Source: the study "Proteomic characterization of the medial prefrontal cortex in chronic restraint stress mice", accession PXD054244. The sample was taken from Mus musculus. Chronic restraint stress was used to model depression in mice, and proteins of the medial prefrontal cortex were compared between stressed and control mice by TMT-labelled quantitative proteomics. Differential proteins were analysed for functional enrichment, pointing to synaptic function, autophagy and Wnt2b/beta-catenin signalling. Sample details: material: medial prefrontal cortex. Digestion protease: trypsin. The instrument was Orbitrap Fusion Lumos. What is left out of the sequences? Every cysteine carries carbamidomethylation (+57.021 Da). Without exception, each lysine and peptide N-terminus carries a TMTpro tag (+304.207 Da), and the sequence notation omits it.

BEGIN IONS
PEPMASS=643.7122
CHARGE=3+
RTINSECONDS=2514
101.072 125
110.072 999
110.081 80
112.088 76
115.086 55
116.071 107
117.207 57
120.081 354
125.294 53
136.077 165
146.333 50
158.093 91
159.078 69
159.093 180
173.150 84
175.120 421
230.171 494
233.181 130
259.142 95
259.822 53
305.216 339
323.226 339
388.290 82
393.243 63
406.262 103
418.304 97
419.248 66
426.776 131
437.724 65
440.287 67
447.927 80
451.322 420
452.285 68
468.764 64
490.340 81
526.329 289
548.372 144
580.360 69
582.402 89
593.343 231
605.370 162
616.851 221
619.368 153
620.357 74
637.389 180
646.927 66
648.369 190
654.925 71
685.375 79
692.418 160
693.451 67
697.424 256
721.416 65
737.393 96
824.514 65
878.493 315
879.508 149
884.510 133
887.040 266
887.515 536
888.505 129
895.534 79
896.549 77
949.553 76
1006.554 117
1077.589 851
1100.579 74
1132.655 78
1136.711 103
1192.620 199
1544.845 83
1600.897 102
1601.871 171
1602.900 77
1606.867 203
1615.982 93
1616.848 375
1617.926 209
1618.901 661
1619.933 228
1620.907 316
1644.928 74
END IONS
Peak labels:
175.120: y1
593.343: y5
692.418: y6
878.493: y7
1006.554: y8
1077.589: y9
1192.620: y10
426.776: b2^2
526.329: b4^2
619.368: b5^2
158.093: y1-17
259.142: y2-17
101.072: imm(Q)
112.088: imm(R-17)
120.081: imm(F)
159.093: imm(W)
305.216: cleaved tag
Call: KDAQWVGFITR [99%]
Theoretical neutral mass: 1928.1129 Da; Error: +1.0 ppm; Explained intensity: 29%; Cleavages seen: 7 of 10; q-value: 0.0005; Protein: Acid ceramidase (Asah1, Q9WV54); Neutral mass: 1928.115 Da